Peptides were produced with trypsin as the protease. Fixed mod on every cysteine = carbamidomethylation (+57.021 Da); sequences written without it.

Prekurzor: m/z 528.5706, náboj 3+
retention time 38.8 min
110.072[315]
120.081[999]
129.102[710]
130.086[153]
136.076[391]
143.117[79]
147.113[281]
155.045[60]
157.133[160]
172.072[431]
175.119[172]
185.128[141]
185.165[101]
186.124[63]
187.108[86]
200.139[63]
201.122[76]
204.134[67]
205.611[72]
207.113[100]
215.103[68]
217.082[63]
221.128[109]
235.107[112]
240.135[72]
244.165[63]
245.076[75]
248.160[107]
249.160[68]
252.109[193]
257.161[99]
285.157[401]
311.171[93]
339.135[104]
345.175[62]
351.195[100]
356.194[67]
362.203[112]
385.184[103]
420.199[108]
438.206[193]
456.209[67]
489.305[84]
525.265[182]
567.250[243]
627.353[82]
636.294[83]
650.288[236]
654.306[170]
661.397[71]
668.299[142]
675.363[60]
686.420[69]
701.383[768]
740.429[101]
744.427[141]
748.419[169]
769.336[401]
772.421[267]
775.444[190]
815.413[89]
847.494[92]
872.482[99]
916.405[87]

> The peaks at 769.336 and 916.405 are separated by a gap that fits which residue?
gap=147.069; residue=phenylalanine (F); residue mass=147.068

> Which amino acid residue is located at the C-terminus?
It is lysine (K).

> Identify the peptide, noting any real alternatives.
HNSVETFDEYNTK
Confidence: 99%
Runners-up: none

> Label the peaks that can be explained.
147.113 = y(1); 248.160 = y(2); 362.203 = y(3); 525.265 = y(4); 654.306 = y(5); 769.336 = y(6); 916.405 = y(7); 252.109 = b(2); 438.206 = b(4); 567.250 = b(5); 668.299 = b(6); 129.102 = y(1)-H2O; 130.086 = y(1)-NH3; 345.175 = y(3)-NH3; 636.294 = y(5)-H2O; 420.199 = b(4)-H2O; 650.288 = b(6)-H2O; 187.108 = internal SV; 217.082 = internal DE-CO; 245.076 = internal DE; 110.072 = immonium H; 120.081 = immonium F; 136.076 = immonium Y

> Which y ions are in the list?
y1, y2, y3, y4, y5, y6 and y7.

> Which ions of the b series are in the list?
b2, b4, b5 and b6.